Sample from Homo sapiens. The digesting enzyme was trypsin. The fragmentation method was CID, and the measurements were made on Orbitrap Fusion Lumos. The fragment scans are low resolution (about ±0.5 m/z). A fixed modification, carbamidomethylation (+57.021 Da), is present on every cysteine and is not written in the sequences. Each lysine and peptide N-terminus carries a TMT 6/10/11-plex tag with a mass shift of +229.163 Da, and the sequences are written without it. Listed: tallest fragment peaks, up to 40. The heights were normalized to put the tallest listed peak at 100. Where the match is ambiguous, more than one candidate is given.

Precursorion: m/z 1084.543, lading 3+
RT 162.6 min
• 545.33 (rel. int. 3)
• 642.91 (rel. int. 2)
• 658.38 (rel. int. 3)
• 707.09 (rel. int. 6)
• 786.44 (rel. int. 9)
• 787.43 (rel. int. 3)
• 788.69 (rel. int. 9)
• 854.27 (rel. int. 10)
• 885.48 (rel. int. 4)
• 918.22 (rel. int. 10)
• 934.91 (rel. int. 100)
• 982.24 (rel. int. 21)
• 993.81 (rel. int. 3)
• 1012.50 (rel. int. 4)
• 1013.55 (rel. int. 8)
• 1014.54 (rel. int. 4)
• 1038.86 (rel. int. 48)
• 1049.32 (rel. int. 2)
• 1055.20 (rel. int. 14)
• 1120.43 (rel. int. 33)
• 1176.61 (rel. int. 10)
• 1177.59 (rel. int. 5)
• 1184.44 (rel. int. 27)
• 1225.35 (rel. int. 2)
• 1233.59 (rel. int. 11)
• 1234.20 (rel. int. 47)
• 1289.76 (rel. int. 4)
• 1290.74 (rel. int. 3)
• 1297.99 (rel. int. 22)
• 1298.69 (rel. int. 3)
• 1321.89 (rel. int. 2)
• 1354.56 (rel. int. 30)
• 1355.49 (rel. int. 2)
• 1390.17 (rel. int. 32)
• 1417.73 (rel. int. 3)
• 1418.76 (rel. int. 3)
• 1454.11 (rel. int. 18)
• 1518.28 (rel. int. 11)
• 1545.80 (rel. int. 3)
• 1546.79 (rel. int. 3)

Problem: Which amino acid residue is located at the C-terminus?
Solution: Alanine, symbol A.

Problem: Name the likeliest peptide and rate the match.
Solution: QLQEQHYQQYMQQLYQVQLAQQQA
Match probability: 0.99

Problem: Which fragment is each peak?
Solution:
* 545.33 = y5
* 658.38 = y6 +L
* 786.44 = y7 +Q
* 885.48 = y8 +V
* 1013.55 = y9 +Q
* 1176.61 = y10 +Y
* 1289.76 = y11 +L
* 1417.73 = y12 +Q
* 1545.80 = y13 +Q
* 642.91 = b8^2
* 707.09 = b9^2 +Q
* 788.69 = b10^2 +Y
* 854.27 = b11^2 +M
* 918.22 = b12^2 +Q
* 982.24 = b13^2 +Q
* 1038.86 = b14^2 +L
* 1120.43 = b15^2 +Y
* 1184.44 = b16^2 +Q
* 1233.59 = b17^2 +V
* 1297.99 = b18^2 +Q
* 1354.56 = b19^2 +L
* 1390.17 = b20^2 +A
* 1454.11 = b21^2 +Q
* 787.43 = y7 M+1
* 1014.54 = y9 M+1
* 1177.59 = y10 M+1
* 1290.74 = y11 M+1
* 1418.76 = y12 M+1
* 1546.79 = y13 M+1

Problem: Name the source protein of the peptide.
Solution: Golgi resident protein GCP60 (ACBD3, Q9H3P7), residues 279 to 302.

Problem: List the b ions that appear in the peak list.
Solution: b8, b9, b10, b11, b12, b13, b14, b15, b16, b17, b18, b19, b20 and b21.

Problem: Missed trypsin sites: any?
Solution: The peptide contains none.